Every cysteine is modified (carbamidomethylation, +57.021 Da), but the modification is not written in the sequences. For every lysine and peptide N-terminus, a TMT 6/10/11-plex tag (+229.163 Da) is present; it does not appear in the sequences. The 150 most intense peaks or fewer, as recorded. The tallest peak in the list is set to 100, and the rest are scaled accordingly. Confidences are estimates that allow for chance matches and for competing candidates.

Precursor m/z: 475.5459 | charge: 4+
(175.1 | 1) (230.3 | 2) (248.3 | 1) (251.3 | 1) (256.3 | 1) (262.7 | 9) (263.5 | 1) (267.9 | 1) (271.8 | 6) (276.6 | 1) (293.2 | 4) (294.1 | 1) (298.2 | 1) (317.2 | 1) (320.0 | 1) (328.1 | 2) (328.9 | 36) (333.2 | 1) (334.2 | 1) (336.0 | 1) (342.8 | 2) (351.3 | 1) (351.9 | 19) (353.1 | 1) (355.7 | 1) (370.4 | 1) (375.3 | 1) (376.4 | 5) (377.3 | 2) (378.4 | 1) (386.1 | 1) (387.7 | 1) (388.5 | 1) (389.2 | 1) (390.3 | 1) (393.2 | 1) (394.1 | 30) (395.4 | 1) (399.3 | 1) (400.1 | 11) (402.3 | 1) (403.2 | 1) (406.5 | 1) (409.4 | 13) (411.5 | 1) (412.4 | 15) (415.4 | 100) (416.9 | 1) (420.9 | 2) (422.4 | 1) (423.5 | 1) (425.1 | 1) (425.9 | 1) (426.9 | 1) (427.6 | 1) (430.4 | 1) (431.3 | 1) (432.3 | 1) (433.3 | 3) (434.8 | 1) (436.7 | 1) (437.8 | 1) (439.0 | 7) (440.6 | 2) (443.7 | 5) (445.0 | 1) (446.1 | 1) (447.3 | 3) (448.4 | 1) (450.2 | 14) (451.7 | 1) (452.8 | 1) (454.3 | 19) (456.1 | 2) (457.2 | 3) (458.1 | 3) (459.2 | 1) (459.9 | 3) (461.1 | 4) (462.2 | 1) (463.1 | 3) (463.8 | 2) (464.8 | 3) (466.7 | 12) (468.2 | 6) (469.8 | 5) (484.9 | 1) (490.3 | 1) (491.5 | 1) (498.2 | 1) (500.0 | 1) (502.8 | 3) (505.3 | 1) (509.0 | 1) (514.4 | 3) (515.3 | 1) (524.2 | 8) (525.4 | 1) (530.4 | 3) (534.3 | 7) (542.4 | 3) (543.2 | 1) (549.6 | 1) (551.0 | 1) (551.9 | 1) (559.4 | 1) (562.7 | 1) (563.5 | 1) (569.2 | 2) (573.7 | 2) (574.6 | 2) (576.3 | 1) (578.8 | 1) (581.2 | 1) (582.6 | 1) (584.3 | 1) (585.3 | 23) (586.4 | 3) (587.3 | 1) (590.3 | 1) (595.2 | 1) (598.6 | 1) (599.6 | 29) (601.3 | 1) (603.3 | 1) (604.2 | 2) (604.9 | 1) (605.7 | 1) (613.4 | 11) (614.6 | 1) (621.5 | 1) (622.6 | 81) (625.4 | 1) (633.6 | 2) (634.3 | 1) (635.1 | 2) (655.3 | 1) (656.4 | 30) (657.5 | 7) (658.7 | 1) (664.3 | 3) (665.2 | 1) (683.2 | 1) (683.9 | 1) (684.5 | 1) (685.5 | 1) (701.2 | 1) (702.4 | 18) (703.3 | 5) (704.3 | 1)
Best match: VAGGAAPSKPASAK - high, 99%
Modifications: only the fixed ones
Formula: C76[13C]12H150N19[15N]3O23
Share of listed intensity explained: 61%
Bonds covered: 10 of 13
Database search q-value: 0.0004
Observed mass: 1898.154 Da
Stretches of unproven order: P7-K9, P10-A11
Peaks accounted for: y1 = 376.4 | y2 = 447.3 | y3 = 534.3 | y5 = 702.4 | y5++ = 351.9 | y8++ = 622.6 | y8+++ = 415.4 | y13+++ = 524.2 | b2 = 400.1 | b3 = 457.2 | b4 = 514.4 | b5 = 585.3 | b6 = 656.4 | b6++ = 328.9 | b9++ = 599.6 | y8-H2O++ = 613.4 | y1 13C = 377.3 | y2 13C = 448.4 | b4 13C = 515.3 | b5 13C = 586.4 | b6 13C = 657.5 | y5 13C = 703.3

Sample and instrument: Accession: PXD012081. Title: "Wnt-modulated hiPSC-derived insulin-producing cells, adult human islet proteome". Source organism: Homo sapiens. Recorded for this sample: run type: fraction series; material: hiPSC-derived pancreatic endocrine cells and adult pancreatic islets (mixed in TMT pool); extract: basic pH reversed-phase peptide fraction. Protease used: trypsin. The peptide ions were fragmented by CID; the mass spectrometer was Orbitrap Fusion. The fragment scans are low resolution (about ±0.5 m/z).